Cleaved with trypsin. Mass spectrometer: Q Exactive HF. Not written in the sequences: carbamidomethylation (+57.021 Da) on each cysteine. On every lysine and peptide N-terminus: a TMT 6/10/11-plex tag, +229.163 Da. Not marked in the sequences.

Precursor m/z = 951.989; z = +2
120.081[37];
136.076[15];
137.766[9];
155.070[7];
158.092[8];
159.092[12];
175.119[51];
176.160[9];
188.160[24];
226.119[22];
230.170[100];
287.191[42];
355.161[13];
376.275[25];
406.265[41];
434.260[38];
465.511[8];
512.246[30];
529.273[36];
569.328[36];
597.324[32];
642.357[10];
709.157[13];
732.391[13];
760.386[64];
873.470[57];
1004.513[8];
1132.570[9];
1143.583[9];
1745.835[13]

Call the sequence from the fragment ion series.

A neutral mass of 1901.963 Da follows from the precursor at m/z 951.989 with charge 2+.

y ladder, read from the C-terminal end, beginning with water plus a proton (19.018):
y1 175.119: +156.101 = R
y(n) 529.273: +354.154 = an unassigned stretch
y(n) 642.357: +113.084 = L/I
y(n) 1143.583: +501.226 = an unassigned stretch
From: last y ion; to: whole peptide (MH+); difference: 759.39 = an unassigned stretch

b series, read from the N-terminus, beginning at a proton (1.007):
b1 287.191: +286.184 = G with the terminal +229.16
b2 434.260: +147.069 = F
b3 597.324: +163.064 = Y
b4 760.386: +163.062 = Y
b5 873.470: +113.084 = L/I
b6 1004.513: +131.043 = M
b7 1132.570: +128.057 = Q

From b 1132.570, y 642.357 and the neutral mass: 129.05 = E

What the steps support is GFYYLMQEL[354.154]R; they leave the rest open. Leu and Ile weigh the same, so both are written L.

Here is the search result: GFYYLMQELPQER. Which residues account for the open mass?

354.154 Da is PQE, whose residues add up to 354.154.
The peptide's calculated mass is 1901.955 Da.

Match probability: 0.99
Fragment assignments: imm. F at 120.081, imm. Y at 136.076, y1-NH3 at 158.092, y1 at 175.119, int. PQ at 226.119, whole tag at 230.170, b1 at 287.191, int. PQE at 355.161, a2 at 406.265, b2 at 434.260, y4-NH3 at 512.246, y4 at 529.273, a3 at 569.328, b3 at 597.324, y5 at 642.357, a4 at 732.391, b4 at 760.386, b5 at 873.470, b6 at 1004.513, b7 at 1132.570, y9 at 1143.583